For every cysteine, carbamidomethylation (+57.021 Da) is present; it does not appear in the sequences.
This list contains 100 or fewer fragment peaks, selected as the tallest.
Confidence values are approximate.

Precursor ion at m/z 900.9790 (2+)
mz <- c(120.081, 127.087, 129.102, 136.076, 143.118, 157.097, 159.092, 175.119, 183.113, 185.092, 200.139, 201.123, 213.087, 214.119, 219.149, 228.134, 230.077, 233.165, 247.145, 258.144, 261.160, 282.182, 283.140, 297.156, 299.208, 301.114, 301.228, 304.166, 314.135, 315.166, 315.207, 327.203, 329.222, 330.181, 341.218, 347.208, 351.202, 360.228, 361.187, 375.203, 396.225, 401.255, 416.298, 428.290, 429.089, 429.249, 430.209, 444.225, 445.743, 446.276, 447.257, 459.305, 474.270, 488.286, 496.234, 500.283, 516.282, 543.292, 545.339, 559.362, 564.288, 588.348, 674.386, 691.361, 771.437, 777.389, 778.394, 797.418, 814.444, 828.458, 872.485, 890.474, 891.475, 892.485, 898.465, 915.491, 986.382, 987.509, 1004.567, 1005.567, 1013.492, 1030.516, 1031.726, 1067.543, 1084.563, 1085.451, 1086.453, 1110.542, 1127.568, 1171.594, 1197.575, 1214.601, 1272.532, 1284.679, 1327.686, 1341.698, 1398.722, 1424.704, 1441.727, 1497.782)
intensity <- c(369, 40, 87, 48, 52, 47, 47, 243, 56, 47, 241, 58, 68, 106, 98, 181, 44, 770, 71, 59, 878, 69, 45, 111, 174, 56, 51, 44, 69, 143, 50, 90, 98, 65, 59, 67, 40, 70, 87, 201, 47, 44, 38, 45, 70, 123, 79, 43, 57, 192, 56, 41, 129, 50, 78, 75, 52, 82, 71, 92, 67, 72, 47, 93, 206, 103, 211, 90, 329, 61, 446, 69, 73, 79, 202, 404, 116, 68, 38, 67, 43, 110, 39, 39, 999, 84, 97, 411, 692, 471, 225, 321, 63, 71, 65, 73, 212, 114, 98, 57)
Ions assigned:
* 120.08 = F immonium
* 129.10 = int VG-CO
* 157.10 = int VG
* 175.12 = y1
* 183.11 = int LS-H2O
* 185.09 = int SP
* 201.12 = int LS
* 213.09 = int PD
* 214.12 = int VGG
* 219.15 = int FV-CO
* 228.13 = int GGL
* 233.17 = a2
* 247.15 = int FV
* 258.14 = int GLS
* 261.16 = b2
* 304.17 = int FVG
* 314.14 = int PDT
* 315.17 = int GGLS
* 327.20 = int VGGL
* 360.23 = b3
* 361.19 = int FVGG
* 446.28 = a5
* 459.31 = y3
* 474.27 = b5
* 564.29 = y9++
* 588.35 = y4
* 674.39 = b7
* 771.44 = b8
* 797.42 = y6-NH3
* 814.44 = y6
* 898.47 = y7-NH3
* 915.49 = y7
* 987.51 = b10
* 1013.49 = y8-NH3
* 1030.52 = y8
* 1084.56 = b11
* 1110.54 = y9-NH3
* 1127.57 = y9
* 1197.58 = y10-NH3
* 1214.60 = y10
* 1327.69 = y11
* 1424.70 = y13-NH3
* 1441.73 = y13
Candidate: IFVGGLSPDTPEEK[+43.0058]IR
Reliability: 98%
Mods: carbamylation on K14
Monoisotopic mass: 1799.9418 Da
Explained intensity: 62%
Taxon: Homo sapiens
Measured neutral mass: 1799.943 Da
Residues whose order the peaks leave open: I1-F2, K14-I15

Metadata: The sample derives from Homo sapiens. Sample details: clinical group: histologically normal; time: adult; material: CD4+ T cells; extract: SDS-PAGE gel protein fractionation; method: gel fractionation, LTQ Orbitrap Velos; fraction: 04. For digestion, trypsin was used. Ions fragmented via HCD.